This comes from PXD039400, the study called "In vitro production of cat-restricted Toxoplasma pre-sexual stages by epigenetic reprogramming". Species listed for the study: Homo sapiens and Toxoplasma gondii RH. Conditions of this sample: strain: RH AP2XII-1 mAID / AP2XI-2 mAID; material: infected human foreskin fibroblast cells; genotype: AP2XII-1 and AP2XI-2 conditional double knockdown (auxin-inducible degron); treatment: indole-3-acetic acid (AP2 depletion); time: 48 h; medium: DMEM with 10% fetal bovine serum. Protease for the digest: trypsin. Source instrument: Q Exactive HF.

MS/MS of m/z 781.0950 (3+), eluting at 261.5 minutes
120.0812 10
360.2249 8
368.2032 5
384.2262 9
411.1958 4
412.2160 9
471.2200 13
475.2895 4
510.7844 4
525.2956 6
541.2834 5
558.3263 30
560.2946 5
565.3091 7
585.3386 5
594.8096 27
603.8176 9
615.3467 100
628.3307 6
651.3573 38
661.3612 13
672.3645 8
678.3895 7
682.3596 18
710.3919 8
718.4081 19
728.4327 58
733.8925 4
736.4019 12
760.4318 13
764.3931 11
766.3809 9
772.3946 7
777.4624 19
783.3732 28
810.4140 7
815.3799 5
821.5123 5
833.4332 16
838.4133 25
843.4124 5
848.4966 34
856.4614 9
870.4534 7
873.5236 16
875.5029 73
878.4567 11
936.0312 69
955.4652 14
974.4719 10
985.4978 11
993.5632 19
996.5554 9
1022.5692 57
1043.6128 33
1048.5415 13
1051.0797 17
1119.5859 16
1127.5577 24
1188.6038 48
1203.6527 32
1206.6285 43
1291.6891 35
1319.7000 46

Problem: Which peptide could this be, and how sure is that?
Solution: AGLNDPNRPIASLFFLGPTGVGK, 99%

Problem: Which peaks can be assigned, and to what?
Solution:
| m/z | ion |
|---|---|
| 615.3467 | y7 |
| 875.5029 | y9 |
| 936.0312 | y18^2 |
| 728.4327 | y8 |
| 1022.5692 | y10 |
| 1188.6038 | b12-18 |
| 1319.7000 | b13 |
| 1206.6285 | b12 |
| 651.3573 | b13-18^2 |
| 558.3263 | y6 |
| 594.8096 | b12-18^2 |
| 838.4133 | b8 |
| 1119.5859 | b11 |
| 1048.5415 | b10 |
| 471.2200 | b5 |
| 120.0812 | immonium F |
| 603.8176 | b12^2 |
| 360.2249 | y4 |
| 560.2946 | b11^2 |
| 368.2032 | PNR internal |
| 411.1958 | b8-17^2 |
| 733.8925 | b14^2 |

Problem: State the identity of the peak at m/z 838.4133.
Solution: Identity of m/z 838.4133: b8 - the first 8 residues (AGLNDPNR), charge 1+.

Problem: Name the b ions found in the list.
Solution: b5, b8, b10, b11, b12, b13 and b14.